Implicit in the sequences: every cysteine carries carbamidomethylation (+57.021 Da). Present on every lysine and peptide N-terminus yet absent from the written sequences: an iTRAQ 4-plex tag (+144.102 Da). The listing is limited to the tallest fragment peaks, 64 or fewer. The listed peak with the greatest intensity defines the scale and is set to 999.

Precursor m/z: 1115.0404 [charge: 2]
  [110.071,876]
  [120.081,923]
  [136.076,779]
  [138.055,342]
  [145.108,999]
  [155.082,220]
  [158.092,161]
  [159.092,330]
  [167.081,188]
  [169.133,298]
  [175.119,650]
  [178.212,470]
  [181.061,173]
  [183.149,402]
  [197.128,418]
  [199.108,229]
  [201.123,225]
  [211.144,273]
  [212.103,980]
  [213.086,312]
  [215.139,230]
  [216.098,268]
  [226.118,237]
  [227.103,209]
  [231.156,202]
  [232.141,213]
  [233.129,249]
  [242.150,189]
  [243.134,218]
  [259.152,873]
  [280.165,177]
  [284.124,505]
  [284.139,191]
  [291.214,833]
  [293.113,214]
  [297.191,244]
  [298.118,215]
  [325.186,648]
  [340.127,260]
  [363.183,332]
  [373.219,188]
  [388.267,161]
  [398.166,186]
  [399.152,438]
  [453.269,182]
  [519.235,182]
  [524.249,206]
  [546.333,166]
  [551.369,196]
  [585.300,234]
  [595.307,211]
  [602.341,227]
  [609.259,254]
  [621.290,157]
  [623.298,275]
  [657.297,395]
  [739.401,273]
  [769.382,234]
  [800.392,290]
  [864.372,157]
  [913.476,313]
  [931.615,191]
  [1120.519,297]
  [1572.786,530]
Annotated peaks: 175.119 = y1 +R, 769.382 = y5, 1120.519 = y8 +YST, 1572.786 = y12, 259.152 = b1 +N, 657.297 = b5, 158.092 = y1-NH3, 231.156 = a1, 284.124 = int(PEG), 399.152 = int(PEGD), 453.269 = int(PLLE), 120.081 = imm F, 136.076 = imm Y, 159.092 = imm W, 145.108 = cleaved tag
Leading candidate: NPEGDPLLEYSTFNFWR (confidence 90%)
Modifications: only the fixed ones
Formula: C101[13C]3H145N24[15N]O30
Calculated mass: 2228.0660 Da
Precursor mass error: +0.1 ppm
Share of listed intensity explained: 35%
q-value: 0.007
Source protein: Protein AF1q (Mllt11, P97783)
Residues: 60-76
Protein's organism: Mus musculus
Neutral mass: 2228.066 Da

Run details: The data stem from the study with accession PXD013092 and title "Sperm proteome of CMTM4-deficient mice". Sample species: Mus musculus. The sample: material: sperm; itraq mix: Cmtm4 knockout and wild type. Digested with trypsin. Spectra were acquired on Q Exactive.